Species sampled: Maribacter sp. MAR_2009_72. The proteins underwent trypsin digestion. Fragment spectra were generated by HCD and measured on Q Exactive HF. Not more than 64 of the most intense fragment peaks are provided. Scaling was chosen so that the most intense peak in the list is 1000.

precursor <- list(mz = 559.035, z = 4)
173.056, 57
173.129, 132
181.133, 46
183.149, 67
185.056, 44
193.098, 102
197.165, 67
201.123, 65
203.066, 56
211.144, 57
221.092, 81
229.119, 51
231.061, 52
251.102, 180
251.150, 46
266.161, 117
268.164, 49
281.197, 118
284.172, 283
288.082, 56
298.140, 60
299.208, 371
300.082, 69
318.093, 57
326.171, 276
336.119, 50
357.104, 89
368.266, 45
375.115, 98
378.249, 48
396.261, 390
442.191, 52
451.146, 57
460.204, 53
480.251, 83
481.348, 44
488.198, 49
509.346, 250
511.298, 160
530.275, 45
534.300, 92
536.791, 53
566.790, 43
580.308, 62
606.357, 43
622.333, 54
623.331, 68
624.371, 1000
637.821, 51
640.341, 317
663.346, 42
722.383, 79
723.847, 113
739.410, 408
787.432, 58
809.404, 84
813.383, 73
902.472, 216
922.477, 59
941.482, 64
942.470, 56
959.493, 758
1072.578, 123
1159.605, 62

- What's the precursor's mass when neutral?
  2232.111 Da; that is (m/z − 1.00728) times 4.

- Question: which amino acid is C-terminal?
  Lysine, K.

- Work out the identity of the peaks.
  284.172 is y2 +HK; 511.298 is y4 +NI; 640.341 is y5 +E; 739.410 is y6 +V; 902.472 is y7 +Y; 1072.578 is y9 +LG; 536.791 is y9^2; 1159.605 is y10 +S; 580.308 is y10^2; 723.847 is y13^2 +GDD; 299.208 is b3 +KGL; 396.261 is b4 +P; 509.346 is b5 +L; 624.371 is b6 +D; 787.432 is b7 +Y; 637.821 is b12^2; 266.161 is y2-H2O; 622.333 is y5-H2O; 722.383 is y6-NH3; 281.197 is b3-H2O; 378.249 is b4-H2O; 606.357 is b6-H2O; 941.482 is b9-H2O; 368.266 is a4; 481.348 is a5; 173.056 is internal GD; 173.129 is internal SL-CO; 183.149 is internal LP-CO; 185.056 is internal DS-H2O; 193.098 is internal YG-CO; 201.123 is internal SL; 203.066 is internal DS; 211.144 is internal LP; 221.092 is internal YG; 229.119 is internal LD; 231.061 is internal DD; 251.150 is internal IH; 268.164 is internal GLP; 288.082 is internal GDD; 300.082 is internal DDS-H2O; 318.093 is internal DDS; 326.171 is internal PLD; 336.119 is internal DYG; 375.115 is internal GDDS; 451.146 is internal DYGD

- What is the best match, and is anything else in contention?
  KGLPLDYGDDSLGYVENIHK 99%

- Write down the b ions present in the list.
  b3, b4, b5, b6, b7 and b12.

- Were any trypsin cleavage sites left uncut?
  1 altogether: after K1.

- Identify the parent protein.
  Citrate synthase (SAMN05192545_2635, A0ABY0UQN9, Maribacter dokdonensis), residues 181 to 200; it is shared, with other genes numbering 1.

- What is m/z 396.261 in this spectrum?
  m/z 396.261 is identified as b4, representing the first 4 residues (KGLP), charge 1+.